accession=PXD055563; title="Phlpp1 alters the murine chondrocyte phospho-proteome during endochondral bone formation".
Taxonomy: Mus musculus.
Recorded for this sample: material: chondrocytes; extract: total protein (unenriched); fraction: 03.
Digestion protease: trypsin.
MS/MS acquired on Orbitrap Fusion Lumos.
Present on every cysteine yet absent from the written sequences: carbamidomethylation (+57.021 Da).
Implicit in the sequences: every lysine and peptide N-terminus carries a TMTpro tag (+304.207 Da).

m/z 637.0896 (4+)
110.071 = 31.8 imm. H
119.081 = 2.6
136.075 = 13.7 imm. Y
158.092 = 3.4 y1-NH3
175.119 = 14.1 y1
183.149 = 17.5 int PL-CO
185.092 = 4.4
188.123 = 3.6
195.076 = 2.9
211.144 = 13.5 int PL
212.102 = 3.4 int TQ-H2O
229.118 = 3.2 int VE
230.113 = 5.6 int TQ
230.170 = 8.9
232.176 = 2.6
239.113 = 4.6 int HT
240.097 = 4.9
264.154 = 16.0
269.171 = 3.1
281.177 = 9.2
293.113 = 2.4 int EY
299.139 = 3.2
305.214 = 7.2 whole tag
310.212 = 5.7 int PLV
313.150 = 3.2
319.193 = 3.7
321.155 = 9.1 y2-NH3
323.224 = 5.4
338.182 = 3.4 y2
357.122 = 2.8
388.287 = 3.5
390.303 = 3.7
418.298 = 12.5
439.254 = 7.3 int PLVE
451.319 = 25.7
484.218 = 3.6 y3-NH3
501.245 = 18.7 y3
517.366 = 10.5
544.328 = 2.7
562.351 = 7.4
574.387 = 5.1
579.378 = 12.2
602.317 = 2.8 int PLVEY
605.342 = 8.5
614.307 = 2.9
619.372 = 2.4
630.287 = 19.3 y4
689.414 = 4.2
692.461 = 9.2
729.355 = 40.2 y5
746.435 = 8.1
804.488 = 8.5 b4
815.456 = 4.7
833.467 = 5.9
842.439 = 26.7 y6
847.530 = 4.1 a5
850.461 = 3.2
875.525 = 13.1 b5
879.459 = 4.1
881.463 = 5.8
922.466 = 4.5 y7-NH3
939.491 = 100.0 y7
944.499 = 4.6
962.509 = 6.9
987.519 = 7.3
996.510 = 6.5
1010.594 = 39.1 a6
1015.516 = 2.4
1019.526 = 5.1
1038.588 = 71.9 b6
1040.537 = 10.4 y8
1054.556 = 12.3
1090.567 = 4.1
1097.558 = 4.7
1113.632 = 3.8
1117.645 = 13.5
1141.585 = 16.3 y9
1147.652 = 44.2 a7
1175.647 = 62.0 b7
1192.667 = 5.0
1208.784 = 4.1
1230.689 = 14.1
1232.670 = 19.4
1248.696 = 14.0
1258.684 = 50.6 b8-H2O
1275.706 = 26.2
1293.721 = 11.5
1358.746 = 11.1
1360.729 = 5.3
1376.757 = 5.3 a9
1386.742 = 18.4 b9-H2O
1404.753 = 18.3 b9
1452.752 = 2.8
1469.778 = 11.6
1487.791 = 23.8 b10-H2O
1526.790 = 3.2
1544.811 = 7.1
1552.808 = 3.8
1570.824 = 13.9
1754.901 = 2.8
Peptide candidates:
* TRLEAYHTQTTPLVEYYR (confidence 0.99)
Theoretical neutral mass: 2544.3297 Da
Mass error: -0.2 ppm
Share of listed intensity explained: 63%
Bond coverage: 13 of 17
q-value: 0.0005
Protein: Adenylate kinase 2, mitochondrial (Ak2, Q9WTP6)
Residues: 185-202
Residues the ladder does not order: T1-E4, T8-Q9